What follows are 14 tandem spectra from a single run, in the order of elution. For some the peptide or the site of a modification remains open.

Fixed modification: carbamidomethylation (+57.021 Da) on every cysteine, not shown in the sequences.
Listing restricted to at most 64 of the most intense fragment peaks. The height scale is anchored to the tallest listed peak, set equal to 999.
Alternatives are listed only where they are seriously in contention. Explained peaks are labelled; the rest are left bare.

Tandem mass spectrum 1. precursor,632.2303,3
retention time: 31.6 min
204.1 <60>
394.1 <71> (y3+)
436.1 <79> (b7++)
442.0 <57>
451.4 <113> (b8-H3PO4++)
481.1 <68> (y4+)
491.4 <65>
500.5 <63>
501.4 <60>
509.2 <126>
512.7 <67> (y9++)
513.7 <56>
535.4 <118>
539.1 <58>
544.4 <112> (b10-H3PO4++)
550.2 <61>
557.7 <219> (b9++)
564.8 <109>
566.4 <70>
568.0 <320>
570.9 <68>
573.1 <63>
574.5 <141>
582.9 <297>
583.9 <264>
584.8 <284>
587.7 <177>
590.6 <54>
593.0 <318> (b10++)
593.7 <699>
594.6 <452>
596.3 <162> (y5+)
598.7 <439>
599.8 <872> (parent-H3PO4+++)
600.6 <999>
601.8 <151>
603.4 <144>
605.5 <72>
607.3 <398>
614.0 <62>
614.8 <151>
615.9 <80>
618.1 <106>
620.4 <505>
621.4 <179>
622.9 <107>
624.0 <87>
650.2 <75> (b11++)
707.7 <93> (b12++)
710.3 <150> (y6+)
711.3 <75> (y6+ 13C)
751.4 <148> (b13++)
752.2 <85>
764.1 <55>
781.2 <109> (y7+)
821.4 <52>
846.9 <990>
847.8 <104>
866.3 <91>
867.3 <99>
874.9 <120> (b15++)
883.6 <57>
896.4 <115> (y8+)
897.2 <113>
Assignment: RDTDS[Phospho]DTQDANDSSCK
Probability correct: 35%
Not ruled out: RDTDSDT[Phospho]QDANDSSCK (prob. 30%); RDT[Phospho]DSDTQDANDSSCK (prob. 30%)

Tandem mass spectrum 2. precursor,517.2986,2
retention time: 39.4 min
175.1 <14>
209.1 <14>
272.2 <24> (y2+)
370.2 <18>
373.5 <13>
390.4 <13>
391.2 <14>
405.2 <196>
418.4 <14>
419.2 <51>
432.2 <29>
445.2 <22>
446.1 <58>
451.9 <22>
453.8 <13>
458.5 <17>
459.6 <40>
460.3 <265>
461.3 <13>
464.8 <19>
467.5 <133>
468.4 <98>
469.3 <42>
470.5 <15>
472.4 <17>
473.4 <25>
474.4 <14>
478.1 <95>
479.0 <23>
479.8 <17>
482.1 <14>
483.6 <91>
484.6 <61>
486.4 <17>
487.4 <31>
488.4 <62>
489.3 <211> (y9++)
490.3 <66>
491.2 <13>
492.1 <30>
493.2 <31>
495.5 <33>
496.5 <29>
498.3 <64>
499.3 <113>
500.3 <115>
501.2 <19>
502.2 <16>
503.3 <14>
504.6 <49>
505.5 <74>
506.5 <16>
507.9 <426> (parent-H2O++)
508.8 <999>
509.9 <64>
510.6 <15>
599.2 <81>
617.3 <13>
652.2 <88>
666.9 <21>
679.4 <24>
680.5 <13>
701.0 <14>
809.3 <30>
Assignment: GRGSPLPPPR
Probability correct: 40%

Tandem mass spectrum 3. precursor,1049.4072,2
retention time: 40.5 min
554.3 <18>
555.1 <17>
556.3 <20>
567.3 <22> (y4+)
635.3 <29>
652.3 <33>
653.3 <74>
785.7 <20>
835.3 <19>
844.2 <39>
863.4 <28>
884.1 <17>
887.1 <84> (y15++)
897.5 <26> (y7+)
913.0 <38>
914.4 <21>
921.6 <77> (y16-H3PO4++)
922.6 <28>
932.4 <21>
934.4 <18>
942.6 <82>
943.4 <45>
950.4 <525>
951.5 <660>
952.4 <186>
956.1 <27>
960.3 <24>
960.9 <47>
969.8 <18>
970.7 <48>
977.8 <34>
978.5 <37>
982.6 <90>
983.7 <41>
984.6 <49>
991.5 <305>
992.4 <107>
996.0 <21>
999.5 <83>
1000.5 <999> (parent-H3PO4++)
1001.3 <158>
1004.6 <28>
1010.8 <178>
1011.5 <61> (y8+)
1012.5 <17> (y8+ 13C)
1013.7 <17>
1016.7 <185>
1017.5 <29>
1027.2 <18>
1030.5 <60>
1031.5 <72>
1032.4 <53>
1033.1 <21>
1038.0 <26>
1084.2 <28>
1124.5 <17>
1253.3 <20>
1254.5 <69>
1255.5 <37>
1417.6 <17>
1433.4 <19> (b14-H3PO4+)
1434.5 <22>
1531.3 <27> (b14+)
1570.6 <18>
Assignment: SAS[Phospho]SDTSEELNSQDS[Phospho]PKR
Probability correct: 55%
Not ruled out: S[Phospho]ASSDTSEELNSQDS[Phospho]PKR (prob. 20%); SASS[Phospho]DTSEELNSQDS[Phospho]PKR (prob. 10%)

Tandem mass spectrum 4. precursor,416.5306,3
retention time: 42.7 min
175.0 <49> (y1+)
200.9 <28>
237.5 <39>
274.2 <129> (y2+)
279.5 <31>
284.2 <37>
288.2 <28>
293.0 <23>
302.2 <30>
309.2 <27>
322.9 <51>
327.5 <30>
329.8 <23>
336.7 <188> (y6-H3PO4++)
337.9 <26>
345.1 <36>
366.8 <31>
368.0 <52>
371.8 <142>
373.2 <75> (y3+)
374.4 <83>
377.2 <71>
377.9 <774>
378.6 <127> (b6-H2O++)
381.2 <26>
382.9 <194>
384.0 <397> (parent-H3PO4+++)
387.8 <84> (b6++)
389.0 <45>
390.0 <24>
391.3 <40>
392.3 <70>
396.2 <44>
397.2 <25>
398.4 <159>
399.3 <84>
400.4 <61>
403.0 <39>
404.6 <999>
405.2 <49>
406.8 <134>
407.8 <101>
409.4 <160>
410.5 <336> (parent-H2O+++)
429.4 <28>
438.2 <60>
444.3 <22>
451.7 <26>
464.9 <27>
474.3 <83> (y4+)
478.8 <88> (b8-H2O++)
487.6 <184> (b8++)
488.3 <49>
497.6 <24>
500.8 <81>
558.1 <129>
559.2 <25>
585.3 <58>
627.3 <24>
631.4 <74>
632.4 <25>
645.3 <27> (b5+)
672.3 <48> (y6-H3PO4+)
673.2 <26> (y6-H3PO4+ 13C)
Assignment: RSYAS[Phospho]ETVVR
Probability correct: 55%
Not ruled out: RS[Phospho]YASETVVR (prob. 35%); RSY[Phospho]ASETVVR (prob. 10%)

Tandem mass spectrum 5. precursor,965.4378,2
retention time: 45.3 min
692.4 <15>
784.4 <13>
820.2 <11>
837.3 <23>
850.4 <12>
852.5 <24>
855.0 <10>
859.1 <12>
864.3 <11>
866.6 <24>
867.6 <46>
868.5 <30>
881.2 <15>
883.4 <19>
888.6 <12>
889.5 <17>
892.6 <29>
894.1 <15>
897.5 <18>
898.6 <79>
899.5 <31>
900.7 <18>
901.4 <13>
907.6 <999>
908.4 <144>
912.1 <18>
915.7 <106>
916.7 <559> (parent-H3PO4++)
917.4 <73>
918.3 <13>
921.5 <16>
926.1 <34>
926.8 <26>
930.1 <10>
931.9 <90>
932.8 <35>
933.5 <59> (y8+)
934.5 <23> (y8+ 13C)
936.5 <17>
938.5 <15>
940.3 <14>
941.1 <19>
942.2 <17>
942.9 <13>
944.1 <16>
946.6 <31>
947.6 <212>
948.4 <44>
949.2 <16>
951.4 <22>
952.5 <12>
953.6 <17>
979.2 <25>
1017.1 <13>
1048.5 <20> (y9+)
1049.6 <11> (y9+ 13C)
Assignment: EQKLS[Phospho]TDDLKTEEEGK
Probability correct: 65%
Not ruled out: EQKLST[Phospho]DDLKTEEEGK (prob. 30%)

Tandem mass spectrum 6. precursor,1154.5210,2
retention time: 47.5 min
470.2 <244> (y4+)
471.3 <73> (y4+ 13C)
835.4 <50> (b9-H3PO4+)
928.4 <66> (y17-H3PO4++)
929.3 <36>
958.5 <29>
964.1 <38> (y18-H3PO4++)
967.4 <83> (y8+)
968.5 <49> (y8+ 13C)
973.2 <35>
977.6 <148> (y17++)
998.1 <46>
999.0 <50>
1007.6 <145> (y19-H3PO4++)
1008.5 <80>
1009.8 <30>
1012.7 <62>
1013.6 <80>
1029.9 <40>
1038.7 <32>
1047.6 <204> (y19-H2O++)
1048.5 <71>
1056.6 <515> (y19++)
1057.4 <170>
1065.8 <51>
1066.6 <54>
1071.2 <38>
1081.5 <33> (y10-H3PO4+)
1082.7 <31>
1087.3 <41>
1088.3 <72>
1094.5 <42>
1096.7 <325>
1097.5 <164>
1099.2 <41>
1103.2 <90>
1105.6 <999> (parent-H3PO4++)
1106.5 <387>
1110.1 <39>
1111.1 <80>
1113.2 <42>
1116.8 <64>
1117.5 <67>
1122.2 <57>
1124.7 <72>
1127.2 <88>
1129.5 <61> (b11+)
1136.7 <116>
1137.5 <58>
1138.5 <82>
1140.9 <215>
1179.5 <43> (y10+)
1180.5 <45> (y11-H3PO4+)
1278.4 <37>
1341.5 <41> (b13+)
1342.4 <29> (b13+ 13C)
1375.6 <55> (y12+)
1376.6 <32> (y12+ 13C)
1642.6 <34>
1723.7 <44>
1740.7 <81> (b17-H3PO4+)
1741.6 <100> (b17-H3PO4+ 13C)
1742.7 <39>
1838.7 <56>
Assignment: VPSAPGQES[Phospho]PVPDTKST[Phospho]PPTR
Probability correct: 60%
Not ruled out: VPSAPGQES[Phospho]PVPDTKS[Phospho]TPPTR (prob. 25%); VPSAPGQES[Phospho]PVPDT[Phospho]KSTPPTR (prob. 15%)

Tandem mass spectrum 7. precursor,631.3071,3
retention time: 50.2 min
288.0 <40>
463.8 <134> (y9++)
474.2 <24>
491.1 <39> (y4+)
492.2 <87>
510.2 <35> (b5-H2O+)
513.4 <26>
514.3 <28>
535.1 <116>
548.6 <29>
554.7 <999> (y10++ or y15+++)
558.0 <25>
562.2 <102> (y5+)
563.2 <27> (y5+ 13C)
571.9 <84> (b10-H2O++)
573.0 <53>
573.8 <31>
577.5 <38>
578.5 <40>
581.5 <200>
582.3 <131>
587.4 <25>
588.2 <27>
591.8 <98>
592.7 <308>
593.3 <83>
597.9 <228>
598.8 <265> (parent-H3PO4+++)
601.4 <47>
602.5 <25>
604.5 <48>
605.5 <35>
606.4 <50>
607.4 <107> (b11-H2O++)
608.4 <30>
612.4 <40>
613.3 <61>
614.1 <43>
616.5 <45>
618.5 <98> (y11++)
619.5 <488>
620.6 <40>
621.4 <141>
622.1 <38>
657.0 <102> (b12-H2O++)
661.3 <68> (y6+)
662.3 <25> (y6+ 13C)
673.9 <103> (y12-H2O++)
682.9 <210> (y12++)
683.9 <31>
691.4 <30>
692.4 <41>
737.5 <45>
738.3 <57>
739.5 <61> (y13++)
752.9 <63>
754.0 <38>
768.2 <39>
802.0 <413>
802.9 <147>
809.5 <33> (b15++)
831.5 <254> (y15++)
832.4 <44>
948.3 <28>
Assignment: ETPSIEKT[Phospho]PPAVATDQK
Probability correct: 75%
Not ruled out: ETPS[Phospho]IEKTPPAVATDQK (prob. 20%); ET[Phospho]PSIEKTPPAVATDQK (prob. 5%)

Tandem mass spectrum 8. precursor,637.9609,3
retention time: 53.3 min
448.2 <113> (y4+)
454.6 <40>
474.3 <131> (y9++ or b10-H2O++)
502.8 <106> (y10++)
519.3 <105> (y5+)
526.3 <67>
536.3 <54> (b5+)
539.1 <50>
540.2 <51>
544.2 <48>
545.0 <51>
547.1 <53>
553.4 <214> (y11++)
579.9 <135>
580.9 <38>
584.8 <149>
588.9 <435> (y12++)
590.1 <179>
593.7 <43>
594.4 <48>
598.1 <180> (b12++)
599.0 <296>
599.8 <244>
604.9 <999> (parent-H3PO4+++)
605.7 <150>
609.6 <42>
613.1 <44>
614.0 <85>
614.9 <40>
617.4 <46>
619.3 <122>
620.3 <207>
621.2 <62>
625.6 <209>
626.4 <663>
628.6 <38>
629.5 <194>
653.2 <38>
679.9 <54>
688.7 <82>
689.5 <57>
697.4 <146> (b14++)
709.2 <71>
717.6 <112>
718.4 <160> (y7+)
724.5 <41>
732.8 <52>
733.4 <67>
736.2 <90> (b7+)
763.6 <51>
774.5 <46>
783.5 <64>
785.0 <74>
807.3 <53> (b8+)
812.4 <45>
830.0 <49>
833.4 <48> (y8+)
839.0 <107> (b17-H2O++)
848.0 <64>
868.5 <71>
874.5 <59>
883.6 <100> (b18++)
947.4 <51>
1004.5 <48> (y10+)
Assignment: TGS[Phospho]PLTVATGNDQAATEAK
Probability correct: 85%
Not ruled out: T[Phospho]GSPLTVATGNDQAATEAK (prob. 10%)

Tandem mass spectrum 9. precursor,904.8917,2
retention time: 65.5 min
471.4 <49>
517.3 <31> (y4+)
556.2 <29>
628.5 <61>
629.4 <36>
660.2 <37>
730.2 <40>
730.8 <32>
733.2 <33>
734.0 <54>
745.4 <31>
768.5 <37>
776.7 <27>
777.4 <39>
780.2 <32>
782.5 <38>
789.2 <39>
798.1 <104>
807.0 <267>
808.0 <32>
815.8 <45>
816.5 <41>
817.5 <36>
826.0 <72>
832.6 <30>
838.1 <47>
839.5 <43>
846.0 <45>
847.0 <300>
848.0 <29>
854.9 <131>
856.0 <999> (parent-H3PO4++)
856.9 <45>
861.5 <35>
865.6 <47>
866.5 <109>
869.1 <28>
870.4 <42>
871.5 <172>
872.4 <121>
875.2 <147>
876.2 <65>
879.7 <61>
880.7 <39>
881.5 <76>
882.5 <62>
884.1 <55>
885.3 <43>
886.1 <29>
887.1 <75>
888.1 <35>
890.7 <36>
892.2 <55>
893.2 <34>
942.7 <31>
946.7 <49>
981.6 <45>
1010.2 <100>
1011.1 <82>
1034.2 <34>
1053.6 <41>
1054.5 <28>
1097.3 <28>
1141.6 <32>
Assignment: ADS[Phospho]DQDSKMSFKEIK
Probability correct: 40%
Not ruled out: ADSDQDS[Phospho]KMSFKEIK (prob. 40%); ADSDQDSKMS[Phospho]FKEIK (prob. 5%)

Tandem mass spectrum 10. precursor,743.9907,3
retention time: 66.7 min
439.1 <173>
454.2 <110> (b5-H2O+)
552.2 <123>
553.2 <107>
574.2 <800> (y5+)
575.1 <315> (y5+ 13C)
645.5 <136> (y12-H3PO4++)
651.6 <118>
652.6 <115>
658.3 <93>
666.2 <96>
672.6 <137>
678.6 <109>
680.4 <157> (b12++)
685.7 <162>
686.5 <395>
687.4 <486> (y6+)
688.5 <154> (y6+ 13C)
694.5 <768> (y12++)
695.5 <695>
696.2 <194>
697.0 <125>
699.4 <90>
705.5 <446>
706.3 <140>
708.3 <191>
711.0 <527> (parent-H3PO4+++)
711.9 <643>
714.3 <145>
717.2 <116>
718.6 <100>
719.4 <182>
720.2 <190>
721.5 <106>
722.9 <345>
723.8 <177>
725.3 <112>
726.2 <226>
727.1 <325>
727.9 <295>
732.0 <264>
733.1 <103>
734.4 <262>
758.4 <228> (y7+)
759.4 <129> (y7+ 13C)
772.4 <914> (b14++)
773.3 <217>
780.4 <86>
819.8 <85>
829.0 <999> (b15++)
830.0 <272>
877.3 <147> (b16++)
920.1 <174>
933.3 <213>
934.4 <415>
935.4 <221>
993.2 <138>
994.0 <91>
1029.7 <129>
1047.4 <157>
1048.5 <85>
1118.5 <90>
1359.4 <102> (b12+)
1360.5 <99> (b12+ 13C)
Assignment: AEEAAQENAS[Phospho]DYLAIPSENK
Probability correct: 75%
Not ruled out: AEEAAQENASDY[Phospho]LAIPSENK (prob. 15%)

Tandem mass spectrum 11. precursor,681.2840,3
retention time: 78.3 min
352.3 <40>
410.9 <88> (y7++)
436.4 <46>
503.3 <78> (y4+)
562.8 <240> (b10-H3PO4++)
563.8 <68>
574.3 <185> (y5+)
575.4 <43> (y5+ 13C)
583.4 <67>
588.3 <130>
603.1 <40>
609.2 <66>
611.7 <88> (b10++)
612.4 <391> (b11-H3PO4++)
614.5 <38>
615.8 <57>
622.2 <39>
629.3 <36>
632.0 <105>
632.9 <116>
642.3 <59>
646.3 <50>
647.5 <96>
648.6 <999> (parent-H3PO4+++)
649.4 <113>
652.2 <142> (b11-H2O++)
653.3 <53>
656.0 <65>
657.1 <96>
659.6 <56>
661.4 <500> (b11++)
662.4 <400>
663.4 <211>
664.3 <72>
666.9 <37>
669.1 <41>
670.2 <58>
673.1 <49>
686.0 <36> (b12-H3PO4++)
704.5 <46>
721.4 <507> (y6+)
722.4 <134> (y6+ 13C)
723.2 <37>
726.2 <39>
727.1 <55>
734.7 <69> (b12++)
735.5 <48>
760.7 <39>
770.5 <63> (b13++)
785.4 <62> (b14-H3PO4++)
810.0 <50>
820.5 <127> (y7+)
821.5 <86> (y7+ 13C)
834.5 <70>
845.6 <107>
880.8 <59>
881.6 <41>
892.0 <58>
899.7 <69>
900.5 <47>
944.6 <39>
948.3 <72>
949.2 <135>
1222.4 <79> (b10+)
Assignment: DKSDS[Phospho]ET[Phospho]EGLVFAQDLK
Probability correct: 60%
Not ruled out: DKS[Phospho]DSET[Phospho]EGLVFAQDLK (prob. 20%); DKS[Phospho]DS[Phospho]ETEGLVFAQDLK (prob. 15%)

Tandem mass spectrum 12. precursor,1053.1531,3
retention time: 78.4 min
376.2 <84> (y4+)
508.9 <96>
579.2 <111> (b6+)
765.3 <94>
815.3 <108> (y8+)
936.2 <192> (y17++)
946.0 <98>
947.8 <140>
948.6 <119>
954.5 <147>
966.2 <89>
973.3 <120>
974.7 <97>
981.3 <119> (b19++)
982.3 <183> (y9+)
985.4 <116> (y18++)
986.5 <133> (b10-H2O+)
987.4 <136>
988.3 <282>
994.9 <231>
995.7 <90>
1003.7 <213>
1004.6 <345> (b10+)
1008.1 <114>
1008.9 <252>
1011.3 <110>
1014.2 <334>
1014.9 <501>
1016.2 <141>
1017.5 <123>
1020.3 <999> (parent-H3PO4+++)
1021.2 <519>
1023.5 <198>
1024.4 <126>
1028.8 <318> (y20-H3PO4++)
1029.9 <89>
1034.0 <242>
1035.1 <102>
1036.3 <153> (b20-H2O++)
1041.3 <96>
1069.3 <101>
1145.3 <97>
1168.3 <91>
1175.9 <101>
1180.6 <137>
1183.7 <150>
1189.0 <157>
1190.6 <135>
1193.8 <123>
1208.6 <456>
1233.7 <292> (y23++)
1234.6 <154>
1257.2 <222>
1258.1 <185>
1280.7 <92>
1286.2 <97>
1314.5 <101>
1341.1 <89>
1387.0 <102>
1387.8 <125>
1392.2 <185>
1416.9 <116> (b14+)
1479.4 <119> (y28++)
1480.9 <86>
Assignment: TVPSPPISPQALVEGENDEQSS[Phospho]PDQVSAAK
Probability correct: 85%
Not ruled out: TVPSPPISPQALVEGENDEQS[Phospho]SPDQVSAAK (prob. 5%)

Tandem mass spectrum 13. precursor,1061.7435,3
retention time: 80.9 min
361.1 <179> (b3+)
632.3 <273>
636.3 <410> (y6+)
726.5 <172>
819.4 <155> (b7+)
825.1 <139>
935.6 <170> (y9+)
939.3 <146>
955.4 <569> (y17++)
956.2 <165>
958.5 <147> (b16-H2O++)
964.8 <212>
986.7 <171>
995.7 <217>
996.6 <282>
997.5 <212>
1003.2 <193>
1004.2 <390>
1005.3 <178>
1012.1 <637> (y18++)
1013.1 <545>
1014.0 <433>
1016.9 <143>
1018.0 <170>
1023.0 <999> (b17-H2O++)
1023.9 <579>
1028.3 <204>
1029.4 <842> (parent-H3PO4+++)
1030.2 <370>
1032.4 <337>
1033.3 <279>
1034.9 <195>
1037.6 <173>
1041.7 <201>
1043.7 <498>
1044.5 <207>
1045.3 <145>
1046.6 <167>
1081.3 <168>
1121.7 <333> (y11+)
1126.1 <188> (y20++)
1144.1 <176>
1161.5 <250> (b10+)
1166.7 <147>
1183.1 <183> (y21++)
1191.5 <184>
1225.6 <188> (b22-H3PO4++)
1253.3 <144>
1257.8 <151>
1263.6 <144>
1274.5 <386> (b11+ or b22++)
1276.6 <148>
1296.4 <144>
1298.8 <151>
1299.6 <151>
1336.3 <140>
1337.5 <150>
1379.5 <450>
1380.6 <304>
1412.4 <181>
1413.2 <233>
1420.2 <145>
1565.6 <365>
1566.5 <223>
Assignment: M[Oxidation]NVPETMNEVLDM[Oxidation]S[Phospho]DDEGEDAITGDTDK
Probability correct: 50%
Not ruled out: MNVPETM[Oxidation]NEVLDM[Oxidation]S[Phospho]DDEGEDAITGDTDK (prob. 40%)

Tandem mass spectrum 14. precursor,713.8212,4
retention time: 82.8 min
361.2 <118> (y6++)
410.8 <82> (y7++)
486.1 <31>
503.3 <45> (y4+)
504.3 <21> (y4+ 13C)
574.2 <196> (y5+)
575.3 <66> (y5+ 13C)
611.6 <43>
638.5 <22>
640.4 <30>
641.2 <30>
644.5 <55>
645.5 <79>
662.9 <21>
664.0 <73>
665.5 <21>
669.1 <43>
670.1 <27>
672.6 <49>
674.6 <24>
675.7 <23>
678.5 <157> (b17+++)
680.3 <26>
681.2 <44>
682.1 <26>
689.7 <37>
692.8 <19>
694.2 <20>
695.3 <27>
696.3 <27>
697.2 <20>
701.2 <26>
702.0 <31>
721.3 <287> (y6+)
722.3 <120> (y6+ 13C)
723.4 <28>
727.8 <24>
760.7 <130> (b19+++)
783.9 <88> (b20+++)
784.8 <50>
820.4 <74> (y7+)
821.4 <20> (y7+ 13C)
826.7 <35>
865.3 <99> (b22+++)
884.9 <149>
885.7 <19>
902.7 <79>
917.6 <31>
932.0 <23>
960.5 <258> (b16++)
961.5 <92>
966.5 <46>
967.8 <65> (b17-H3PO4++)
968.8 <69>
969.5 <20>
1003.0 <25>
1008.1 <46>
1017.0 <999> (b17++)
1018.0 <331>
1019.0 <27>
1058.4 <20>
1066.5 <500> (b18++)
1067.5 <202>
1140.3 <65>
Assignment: S[Phospho]LPELDRDKSDSET[Phospho]EGLVFAQDLK
Probability correct: 30%
Not ruled out: S[Phospho]LPELDRDKSDS[Phospho]ETEGLVFAQDLK (prob. 20%); SLPELDRDKS[Phospho]DSET[Phospho]EGLVFAQDLK (prob. 20%); SLPELDRDKSDS[Phospho]ET[Phospho]EGLVFAQDLK (prob. 10%)

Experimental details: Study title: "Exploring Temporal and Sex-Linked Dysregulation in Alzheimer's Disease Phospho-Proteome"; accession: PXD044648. The sample material stems from Mus musculus. Global hippocampal phosphoproteome profiling of the 5XFAD familial Alzheimer's disease mouse model versus wild-type mice across three ages (three, six and nine months) with equal numbers of males and females. These runs belong to the nine-month time point. Recorded for this sample: material: hippocampus; time: 9 months of age; extract: TiO2-enriched phosphopeptides. The proteins had been digested by trypsin. Instrument = LTQ Orbitrap Elite; fragmentation = CID. Low-resolution MS/MS; allow 0.5 m/z on fragment masses.